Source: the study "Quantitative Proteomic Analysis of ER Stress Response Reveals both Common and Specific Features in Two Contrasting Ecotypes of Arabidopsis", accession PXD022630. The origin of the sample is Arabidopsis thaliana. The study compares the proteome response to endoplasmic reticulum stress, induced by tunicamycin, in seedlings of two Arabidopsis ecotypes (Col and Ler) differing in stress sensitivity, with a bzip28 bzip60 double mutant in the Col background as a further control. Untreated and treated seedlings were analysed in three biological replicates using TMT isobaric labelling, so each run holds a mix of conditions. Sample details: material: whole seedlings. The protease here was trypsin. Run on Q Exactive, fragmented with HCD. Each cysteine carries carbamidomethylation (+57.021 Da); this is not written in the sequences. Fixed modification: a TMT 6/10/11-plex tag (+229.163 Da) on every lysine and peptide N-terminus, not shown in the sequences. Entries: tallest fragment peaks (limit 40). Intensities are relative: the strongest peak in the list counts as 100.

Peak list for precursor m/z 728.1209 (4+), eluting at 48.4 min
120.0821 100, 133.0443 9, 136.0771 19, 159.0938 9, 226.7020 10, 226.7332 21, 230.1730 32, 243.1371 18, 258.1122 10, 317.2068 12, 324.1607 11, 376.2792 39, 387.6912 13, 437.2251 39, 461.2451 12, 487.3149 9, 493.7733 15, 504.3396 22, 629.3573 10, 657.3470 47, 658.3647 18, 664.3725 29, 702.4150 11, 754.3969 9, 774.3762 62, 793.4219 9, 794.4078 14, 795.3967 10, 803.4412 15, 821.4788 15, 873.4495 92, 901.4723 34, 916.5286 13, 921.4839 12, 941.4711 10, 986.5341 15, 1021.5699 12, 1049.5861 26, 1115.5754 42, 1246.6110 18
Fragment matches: 376.2792 y1 | 504.3396 y2 | 664.3725 y3 | 793.4219 y4 | 921.4839 y6 | 461.2451 y6++ | 317.2068 b1 | 657.3470 b4 | 754.3969 b5 | 901.4723 b6 | 487.3149 y2-NH3 | 629.3573 a4 | 258.1122 int GAE | 324.1607 int PPE | 120.0821 imm F | 133.0443 imm C(cam) | 159.0938 imm W | 230.1730 cleaved tag
Ranked matches: {"SPNEPFPPEWGVGAFFGAECQK": 0.90}
Chemical formula: C129[13C]8H195N29[15N]2O37S
Theoretical neutral mass: 2908.4260 Da
Mass error: +9.8 ppm
Backbone bonds with an ion: 9 of 21
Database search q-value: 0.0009
Precursor neutral mass: 2908.454 Da
Order taken from the database: P2-E4, P7-F16, G17-A18